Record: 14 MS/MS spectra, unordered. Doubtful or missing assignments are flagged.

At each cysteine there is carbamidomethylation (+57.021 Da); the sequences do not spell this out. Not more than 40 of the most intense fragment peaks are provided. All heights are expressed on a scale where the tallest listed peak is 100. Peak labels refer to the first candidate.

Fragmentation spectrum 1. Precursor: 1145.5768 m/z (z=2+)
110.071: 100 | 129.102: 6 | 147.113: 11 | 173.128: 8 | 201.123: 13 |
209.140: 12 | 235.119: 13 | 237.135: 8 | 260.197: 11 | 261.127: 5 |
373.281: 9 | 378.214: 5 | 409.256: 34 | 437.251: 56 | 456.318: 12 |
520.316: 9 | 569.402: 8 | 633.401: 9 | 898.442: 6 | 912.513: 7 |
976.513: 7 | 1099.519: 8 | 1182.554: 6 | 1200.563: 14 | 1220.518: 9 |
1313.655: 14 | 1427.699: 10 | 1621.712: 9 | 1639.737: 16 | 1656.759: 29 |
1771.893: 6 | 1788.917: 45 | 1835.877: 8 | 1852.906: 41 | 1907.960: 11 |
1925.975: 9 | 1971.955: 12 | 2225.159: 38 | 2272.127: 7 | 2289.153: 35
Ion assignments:
129.102  y1-H2O
147.113  y1
260.197  y2
976.513  b8
1182.554  y10-H2O
1200.563  y10
1313.655  y11
1427.699  y12
2289.153  parent
Suggested sequence: ENTKLYLNLLEM[Oxidation]EYSGDLK picked at isotope +1 - weak

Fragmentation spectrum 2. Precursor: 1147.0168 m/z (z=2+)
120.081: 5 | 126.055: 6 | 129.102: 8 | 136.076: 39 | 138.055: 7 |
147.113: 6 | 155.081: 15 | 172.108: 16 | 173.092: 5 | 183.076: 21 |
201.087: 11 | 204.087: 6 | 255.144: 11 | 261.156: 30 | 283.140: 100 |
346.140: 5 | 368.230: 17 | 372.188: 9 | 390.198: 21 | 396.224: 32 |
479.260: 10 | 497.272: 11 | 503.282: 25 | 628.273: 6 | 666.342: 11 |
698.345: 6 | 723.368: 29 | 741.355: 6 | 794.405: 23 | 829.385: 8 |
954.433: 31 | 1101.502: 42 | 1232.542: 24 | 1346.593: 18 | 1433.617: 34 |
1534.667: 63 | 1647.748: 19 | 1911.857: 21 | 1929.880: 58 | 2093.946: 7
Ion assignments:
120.081  imm. F
129.102  y1-H2O
136.076  imm. Y
147.113  y1
155.081  internal PG
173.092  a2
183.076  b2-H2O
201.087  b2
261.156  y3
283.140  internal PGQ
346.140  b3-H2O
372.188  y4-H2O
390.198  y4
396.224  internal PGQI
497.272  internal PGQIT
503.282  y5
628.273  b6-H2O
666.342  y6
723.368  y7
741.355  b7-H2O
794.405  y8
954.433  y9
1101.502  y10
1232.542  y11
1346.593  y12
1433.617  y13
1534.667  y14
1647.748  y15
1911.857  y18-H2O
1929.880  y18
Suggested sequence: [Acetyl]-SAYPGQITSNMFCAGYLEGGK - moderate

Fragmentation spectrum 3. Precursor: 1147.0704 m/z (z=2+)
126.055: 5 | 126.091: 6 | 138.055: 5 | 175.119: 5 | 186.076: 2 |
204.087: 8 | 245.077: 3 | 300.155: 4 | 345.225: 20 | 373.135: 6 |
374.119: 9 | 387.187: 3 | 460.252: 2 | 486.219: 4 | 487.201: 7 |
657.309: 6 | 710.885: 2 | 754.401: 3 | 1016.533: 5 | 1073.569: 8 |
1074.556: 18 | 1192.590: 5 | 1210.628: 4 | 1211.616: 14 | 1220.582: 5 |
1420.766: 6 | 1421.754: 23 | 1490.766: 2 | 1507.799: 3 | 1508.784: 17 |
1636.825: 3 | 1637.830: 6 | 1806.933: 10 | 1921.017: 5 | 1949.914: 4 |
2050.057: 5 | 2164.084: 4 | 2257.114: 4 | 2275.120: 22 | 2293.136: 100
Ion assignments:
1490.766  y12
Suggested sequence: EQQATDQRSNIRDNVEM[Oxidation]IK picked at isotope +2 - weak; else GGGNAAARTSPTVATQTGASATSTR picked at isotope +2 - very weak
More than one peptide fits the precursor and some of the fragments.

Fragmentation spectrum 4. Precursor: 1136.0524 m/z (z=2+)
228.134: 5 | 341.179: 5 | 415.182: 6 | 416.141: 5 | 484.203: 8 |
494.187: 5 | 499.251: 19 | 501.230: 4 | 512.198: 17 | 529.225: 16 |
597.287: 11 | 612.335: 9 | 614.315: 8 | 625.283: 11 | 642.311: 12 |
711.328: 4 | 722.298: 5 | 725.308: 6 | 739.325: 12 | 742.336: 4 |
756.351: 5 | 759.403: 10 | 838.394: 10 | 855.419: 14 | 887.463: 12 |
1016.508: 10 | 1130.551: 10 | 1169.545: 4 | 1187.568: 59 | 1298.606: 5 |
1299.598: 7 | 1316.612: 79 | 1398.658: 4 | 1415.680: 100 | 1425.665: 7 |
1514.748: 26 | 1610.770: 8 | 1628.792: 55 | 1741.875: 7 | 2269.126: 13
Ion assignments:
499.251  internal QELQ
725.308  b6-NH3
742.336  b6
838.394  b7-NH3
855.419  b7
1169.545  y10-H2O
1187.568  y10
1398.658  y12-NH3
1415.680  y12
Suggested sequence: EQELQNLLDKYM[Oxidation]KNSDASK picked at isotope +1 - weak

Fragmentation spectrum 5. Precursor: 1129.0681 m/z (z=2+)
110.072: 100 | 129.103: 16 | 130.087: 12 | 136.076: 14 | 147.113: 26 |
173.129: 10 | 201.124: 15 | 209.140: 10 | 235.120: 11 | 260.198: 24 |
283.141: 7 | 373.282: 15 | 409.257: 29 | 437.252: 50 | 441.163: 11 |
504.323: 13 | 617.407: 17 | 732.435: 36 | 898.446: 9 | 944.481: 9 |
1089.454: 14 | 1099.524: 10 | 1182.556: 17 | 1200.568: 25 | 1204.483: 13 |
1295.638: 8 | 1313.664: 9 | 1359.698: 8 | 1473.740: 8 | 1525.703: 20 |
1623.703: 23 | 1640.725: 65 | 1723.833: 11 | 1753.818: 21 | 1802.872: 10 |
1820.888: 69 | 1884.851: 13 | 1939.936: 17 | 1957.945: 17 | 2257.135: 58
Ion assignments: -
Suggested sequence: unassigned

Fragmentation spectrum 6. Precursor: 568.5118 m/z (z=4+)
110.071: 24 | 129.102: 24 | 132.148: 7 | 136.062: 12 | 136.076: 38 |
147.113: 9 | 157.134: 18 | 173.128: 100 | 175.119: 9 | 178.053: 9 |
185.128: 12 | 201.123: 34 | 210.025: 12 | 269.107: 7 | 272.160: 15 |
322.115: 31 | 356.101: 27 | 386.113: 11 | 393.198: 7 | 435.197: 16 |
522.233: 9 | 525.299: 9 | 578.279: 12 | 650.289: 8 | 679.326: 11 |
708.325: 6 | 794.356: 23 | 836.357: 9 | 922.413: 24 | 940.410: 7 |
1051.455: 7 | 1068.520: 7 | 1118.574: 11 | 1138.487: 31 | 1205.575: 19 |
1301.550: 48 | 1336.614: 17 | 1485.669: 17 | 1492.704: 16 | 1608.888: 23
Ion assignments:
110.071  imm. H
129.102  y1-H2O
136.076  imm. Y
147.113  y1
322.115  b3
435.197  b4
522.233  b5
650.289  b6
794.356  y6-NH3
836.357  b8
922.413  y7-H2O
1068.520  y8
1205.575  y9
1336.614  y10
1492.704  y12
Suggested sequence: SN[Ammonia-loss]HISQEGVMHKEYCVNQK - moderate

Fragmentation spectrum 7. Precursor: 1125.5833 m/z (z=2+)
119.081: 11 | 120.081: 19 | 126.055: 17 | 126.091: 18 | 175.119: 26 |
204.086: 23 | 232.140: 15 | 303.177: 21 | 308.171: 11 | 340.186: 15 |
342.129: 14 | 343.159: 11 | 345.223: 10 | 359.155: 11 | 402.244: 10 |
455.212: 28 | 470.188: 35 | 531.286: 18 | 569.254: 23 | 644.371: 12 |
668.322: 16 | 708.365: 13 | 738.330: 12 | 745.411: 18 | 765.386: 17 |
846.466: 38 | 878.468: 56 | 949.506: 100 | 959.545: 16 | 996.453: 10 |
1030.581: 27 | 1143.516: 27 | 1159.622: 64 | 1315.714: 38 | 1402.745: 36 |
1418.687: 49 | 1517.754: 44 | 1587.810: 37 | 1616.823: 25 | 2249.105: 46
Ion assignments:
120.081  imm. F
175.119  y1
402.244  y3
531.286  y4
745.411  y6
1616.823  b16
Suggested sequence: QAFATSPASKAARESLTEINR picked at isotope +2 - moderate

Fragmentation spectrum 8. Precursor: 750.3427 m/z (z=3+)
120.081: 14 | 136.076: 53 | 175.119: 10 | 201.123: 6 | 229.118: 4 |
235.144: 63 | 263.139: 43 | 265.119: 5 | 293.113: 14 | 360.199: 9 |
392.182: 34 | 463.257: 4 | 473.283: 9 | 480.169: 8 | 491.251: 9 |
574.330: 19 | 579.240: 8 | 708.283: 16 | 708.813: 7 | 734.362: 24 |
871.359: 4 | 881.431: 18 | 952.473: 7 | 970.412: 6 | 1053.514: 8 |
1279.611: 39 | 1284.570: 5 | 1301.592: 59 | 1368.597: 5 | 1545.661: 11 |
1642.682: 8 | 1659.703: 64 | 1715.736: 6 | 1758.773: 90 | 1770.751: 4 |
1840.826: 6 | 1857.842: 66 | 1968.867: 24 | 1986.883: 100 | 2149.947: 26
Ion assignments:
120.081  imm. F
136.076  imm. Y
175.119  y1
201.123  internal EV-CO
229.118  internal EV
235.144  a2
263.139  b2
265.119  internal YE-CO
293.113  internal YE
360.199  y3
392.182  b3
463.257  a4
473.283  y4
480.169  internal VNED[Cation:Na]
491.251  b4
574.330  y5
708.813  y12++
734.362  y6
881.431  y7
952.473  y8
970.412  b8
1053.514  y9
1279.611  y11
1368.597  b12
1545.661  y13
1642.682  y14-NH3
1659.703  y14
1758.773  y15
1840.826  y16-NH3
1857.842  y16
1968.867  y17-H2O
1986.883  y17
2149.947  y18
Suggested sequence: VYEVVNEDPETAFCTLANR and a sodium ion in place of a proton (+21.982 Da), position not fixed by the fragments - strong

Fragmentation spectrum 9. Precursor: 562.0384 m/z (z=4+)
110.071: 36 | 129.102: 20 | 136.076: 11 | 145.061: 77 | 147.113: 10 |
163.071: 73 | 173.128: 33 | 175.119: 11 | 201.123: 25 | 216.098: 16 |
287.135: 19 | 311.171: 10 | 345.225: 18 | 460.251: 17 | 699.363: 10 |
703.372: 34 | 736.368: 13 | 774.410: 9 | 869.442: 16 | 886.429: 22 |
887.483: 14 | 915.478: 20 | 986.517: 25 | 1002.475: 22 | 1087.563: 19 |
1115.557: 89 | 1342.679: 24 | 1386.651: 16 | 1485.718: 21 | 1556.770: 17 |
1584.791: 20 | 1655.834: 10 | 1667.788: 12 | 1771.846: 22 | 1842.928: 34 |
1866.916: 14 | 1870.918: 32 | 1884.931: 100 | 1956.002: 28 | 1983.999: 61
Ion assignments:
110.071  imm. H
145.061  y2-H2O
163.071  y2
173.128  a2
201.123  b2
216.098  internal SQ
287.135  internal SQA
311.171  b3-H2O
703.372  y7
736.368  b14++
774.410  y8
869.442  b17-H2O++
886.429  y9-NH3
887.483  a9
915.478  b9
986.517  b10
1087.563  a11
1115.557  b11
1342.679  b13
1866.916  b18-H2O
1884.931  b18
1956.002  a19
1983.999  b19
Suggested sequence: ISQAVHAAHAEINEAGREVVGS - strong
Precursor error: -0.1 ppm
Share of listed intensity explained: 72%

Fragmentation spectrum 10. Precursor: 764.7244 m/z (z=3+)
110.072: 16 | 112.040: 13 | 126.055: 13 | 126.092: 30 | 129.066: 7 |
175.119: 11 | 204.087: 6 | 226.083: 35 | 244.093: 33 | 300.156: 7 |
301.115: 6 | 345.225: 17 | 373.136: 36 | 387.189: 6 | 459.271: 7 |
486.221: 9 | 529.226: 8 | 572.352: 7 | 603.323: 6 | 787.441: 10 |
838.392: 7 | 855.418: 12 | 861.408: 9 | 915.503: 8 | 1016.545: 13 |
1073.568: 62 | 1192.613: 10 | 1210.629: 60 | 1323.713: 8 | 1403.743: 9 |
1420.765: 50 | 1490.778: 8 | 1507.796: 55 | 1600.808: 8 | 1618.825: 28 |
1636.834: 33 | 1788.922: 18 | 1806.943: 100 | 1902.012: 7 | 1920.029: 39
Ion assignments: -
Suggested sequence: no reliable match

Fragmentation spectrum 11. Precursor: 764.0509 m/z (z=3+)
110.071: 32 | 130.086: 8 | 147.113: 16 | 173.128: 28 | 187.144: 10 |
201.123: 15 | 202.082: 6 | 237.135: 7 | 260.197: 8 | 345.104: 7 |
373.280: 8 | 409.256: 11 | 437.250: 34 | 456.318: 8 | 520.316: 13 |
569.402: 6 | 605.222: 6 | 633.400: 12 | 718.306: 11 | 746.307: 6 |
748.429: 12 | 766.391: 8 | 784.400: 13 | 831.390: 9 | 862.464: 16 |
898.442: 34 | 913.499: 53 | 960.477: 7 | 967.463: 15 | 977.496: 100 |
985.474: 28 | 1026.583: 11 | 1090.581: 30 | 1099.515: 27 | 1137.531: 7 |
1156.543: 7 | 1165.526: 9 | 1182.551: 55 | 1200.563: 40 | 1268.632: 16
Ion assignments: -
Suggested sequence: unidentified

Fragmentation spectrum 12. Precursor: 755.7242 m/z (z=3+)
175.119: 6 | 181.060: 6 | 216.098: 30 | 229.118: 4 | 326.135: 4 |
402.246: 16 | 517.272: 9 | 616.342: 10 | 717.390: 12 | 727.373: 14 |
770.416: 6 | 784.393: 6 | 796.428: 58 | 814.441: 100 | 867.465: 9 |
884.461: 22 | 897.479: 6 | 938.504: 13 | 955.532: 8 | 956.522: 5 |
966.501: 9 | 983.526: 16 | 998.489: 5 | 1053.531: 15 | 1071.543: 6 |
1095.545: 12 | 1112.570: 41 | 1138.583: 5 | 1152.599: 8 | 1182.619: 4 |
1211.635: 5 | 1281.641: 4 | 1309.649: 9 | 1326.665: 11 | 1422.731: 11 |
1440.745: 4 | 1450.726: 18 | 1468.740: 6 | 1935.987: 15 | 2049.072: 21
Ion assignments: -
Suggested sequence: unassigned

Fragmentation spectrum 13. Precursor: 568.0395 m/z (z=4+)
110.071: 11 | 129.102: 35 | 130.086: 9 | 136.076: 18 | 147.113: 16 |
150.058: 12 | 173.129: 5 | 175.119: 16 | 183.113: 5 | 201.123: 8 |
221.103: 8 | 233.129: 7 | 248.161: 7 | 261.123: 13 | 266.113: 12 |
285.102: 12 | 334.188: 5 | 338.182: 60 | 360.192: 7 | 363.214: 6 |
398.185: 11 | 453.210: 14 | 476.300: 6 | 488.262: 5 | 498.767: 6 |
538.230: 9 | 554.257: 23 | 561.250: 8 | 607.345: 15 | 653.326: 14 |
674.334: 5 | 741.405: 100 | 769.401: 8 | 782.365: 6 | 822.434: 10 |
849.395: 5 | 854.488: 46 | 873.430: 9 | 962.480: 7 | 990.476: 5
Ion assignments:
110.071  imm. H
136.076  imm. Y
175.119  y1
221.103  b2-CH4SO
285.102  b2
334.188  b3-CH4SO
338.182  y2
398.185  b3
453.210  y3
554.257  y4
561.250  b4
653.326  y5
674.334  b5
769.401  y14++
782.365  y6
873.430  b8
Suggested sequence: M[Oxidation]HLYLGAAKVEVGTEVTDYR picked at isotope +1 - strong
Share of listed intensity explained: 39%

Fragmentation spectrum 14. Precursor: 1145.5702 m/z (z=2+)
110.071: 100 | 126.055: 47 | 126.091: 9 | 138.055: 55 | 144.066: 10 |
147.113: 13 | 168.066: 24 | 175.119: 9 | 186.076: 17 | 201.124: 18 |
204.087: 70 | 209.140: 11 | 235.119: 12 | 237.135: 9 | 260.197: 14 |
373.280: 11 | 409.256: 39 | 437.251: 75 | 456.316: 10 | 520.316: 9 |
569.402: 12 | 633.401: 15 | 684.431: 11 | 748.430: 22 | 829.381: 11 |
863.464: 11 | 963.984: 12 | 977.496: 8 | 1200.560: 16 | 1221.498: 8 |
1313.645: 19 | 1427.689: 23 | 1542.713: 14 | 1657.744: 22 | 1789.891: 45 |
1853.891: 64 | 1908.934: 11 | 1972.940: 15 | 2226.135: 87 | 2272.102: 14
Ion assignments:
147.113  y1
260.197  y2
863.464  b7
977.496  b8
1200.560  y10
1313.645  y11
1427.689  y12
Suggested sequence: EN[Deamidated]TKLYLNLLEM[Oxidation]EYSGDLK - weak

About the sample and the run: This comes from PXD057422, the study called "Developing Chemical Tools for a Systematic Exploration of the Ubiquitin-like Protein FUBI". Organism of origin: Homo sapiens. enzyme=trypsin. Acquisition instrument: Orbitrap Exploris 480. Fragment m/z values are singly charged equivalents where a charge could be assigned, and as recorded otherwise.